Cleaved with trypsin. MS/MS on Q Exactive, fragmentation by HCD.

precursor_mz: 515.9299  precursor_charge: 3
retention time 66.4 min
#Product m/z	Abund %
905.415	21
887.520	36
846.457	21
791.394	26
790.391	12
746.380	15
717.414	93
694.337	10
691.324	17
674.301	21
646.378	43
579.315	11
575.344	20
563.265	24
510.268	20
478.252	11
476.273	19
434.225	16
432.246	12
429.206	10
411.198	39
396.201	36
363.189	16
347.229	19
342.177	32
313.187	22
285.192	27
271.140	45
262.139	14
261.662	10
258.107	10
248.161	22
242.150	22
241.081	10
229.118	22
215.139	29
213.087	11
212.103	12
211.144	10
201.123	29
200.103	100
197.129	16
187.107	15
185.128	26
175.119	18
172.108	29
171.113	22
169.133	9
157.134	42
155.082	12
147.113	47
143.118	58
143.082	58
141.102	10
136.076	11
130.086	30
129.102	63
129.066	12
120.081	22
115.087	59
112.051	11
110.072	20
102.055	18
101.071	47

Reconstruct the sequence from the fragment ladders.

The precursor ion (m/z 515.9299, charge 3+) has a neutral mass of 1544.768 Da.

Reading from the C-terminal end, the y series starts at water plus a proton (19.018):
y1 147.113: +128.095 = K
y2 262.139: +115.026 = D
y3 363.189: +101.050 = T
y4 434.225: +71.036 = A
y5 563.265: +129.040 = E
y6 691.324: +128.059 = Q
y7 790.391: +99.067 = V
y8 905.415: +115.024 = D
Interval from the last y ion to the full peptide (MH+): 640.36 = a gap, left open

b series, read from the N-terminus, starting from a proton (1.007):
b1 129.066: +128.059 = A with the terminal +57.02
b2 200.103: +71.037 = A
b3 271.140: +71.037 = A
b4 342.177: +71.037 = A
b5 429.206: +87.029 = S

b 429.206 plus y 905.415 differs from the neutral mass plus two protons by 212.16 = possibly L/I + V (order not shown)

Partial sequence: [Carbamidomethyl]-AAAAS[212.16]DVQEATDK.

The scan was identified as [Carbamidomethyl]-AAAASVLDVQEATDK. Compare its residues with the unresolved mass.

212.16 Da is VL, whose residues add up to 212.152.
Total: 1544.768 Da calculated, 1544.768 Da from the precursor.

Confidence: probable, 90%
Assignments: 147.113 y1 +K; 262.139 y2 +D; 363.189 y3 +T; 434.225 y4 +A; 563.265 y5 +E; 691.324 y6 +Q; 790.391 y7 +V; 905.415 y8 +D; 129.066 b1 +[Carbamidomethyl]-A; 200.103 b2 +A; 271.140 b3 +A; 342.177 b4 +A; 429.206 b5 +S; 129.102 y1-H2O; 130.086 y1-NH3; 674.301 y6-NH3; 411.198 b5-H2O; 510.268 b6-H2O; 101.071 a1; 172.108 a2; 102.055 imm. E